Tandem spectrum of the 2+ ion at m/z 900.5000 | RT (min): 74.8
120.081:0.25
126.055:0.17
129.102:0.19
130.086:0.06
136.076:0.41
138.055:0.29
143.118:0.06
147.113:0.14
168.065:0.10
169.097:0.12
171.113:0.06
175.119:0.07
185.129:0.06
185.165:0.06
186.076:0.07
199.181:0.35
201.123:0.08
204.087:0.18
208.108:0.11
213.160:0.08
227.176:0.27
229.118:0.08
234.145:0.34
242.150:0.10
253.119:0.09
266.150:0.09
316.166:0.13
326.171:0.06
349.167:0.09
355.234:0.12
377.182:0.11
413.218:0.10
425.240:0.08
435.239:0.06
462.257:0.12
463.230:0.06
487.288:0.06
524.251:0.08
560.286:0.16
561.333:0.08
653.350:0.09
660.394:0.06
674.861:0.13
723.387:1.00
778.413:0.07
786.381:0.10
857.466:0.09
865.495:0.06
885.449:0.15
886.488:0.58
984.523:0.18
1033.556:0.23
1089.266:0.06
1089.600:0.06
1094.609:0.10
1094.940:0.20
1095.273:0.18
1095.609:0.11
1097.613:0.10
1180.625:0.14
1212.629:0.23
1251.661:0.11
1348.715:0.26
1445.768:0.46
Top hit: ILQPPAFFPEVVLDSK
Posterior probability: 99%
Mass error: -0.8 ppm; Explained intensity: 63%; Cleavages seen: 11 of 15; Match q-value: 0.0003; Order not shown by the fragments: P9-E10, L13-D14
Peak labels: 723.39 is y13^2+, 886.49 is y8, 1445.77 is y13, 199.18 is a2, 234.15 is y2, 227.18 is b2, 1348.72 is y12, 120.08 is Imm-F, 1033.56 is y9, 129.10 is y1-18, 560.29 is internal PPAFF, 1180.63 is y10, 147.11 is y1, 316.17 is internal PAF, 674.86 is y12^2+, 169.10 is internal PA, 462.26 is y4, 355.23 is b3, 1251.66 is y11, 413.22 is internal PPAF, 242.15 is internal LQ, 266.15 is internal PPA, 653.35 is internal PEVVLD, 213.16 is internal VL, 201.12 is internal EV-28, 229.12 is internal EV, 425.24 is internal PEVV, 778.41 is y14-18^2+, 660.39 is y6, 185.17 is internal VL-28, 130.09 is y1-17, 326.17 is internal PEV, 435.24 is y8-17^2+, 463.23 is internal PAFF

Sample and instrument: The peptides result from digestion with trypsin. Fragmentation: HCD; instrument: Orbitrap Exploris 480.